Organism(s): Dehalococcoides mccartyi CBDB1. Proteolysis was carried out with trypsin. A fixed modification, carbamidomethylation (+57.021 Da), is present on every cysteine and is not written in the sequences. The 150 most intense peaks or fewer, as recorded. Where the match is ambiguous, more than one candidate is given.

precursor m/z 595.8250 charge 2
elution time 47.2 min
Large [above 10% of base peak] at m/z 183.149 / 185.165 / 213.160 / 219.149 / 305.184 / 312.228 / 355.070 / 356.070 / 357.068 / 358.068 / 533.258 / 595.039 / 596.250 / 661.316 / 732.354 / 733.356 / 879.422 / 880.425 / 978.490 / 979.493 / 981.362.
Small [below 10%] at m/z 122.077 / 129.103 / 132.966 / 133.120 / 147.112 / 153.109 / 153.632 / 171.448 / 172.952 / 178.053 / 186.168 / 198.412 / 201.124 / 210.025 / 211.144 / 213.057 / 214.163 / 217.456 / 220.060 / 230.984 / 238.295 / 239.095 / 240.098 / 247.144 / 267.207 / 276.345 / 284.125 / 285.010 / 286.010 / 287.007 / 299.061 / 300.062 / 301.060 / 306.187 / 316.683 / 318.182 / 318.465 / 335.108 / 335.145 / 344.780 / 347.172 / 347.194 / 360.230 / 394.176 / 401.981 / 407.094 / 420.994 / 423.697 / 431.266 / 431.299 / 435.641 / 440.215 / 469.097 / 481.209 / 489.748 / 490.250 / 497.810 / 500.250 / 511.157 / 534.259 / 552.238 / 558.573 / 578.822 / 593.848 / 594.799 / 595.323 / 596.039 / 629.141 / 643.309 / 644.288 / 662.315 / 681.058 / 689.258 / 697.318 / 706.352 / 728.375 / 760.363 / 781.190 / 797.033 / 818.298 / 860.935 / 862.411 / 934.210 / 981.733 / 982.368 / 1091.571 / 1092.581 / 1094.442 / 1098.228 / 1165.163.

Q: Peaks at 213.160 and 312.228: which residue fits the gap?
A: Observed 99.068, residue mass 99.068, matched to valine (V).

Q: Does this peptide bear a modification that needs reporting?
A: Negative.

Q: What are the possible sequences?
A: VLVFAQGEAEK [99%]

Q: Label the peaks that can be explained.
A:
  129.103 y1-18
  147.112 y1
  185.165 a2
  186.168 a2 iso1
  213.160 b2
  214.163 b2 iso1
  219.149 internal VF-28
  247.144 internal VF
  312.228 b3
  318.182 internal VFA
  347.172 internal FAQ
  347.194 y3
  360.230 internal LVF
  431.266 internal LVFA
  440.215 y8^2+
  489.748 y9^2+
  490.250 y9^2+ iso1
  533.258 y5
  534.259 y5 iso1
  643.309 y6-18
  644.288 y6-17
  661.316 y6
  662.315 y6 iso1
  732.354 y7
  733.356 y7 iso1
  879.422 y8
  880.425 y8 iso1
  978.490 y9
  979.493 y9 iso1
  1091.571 y10
  1092.581 y10 iso1

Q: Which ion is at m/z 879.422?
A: m/z 879.422 is due to y8, that is, the last 8 residues (FAQGEAEK), charge 1+.

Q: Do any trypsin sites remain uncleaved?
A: No missed cleavages.

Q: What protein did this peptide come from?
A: Large ribosomal subunit protein uL1 (rplA, Q3ZXX8), residues 75 to 85.

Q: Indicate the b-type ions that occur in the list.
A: b2 and b3.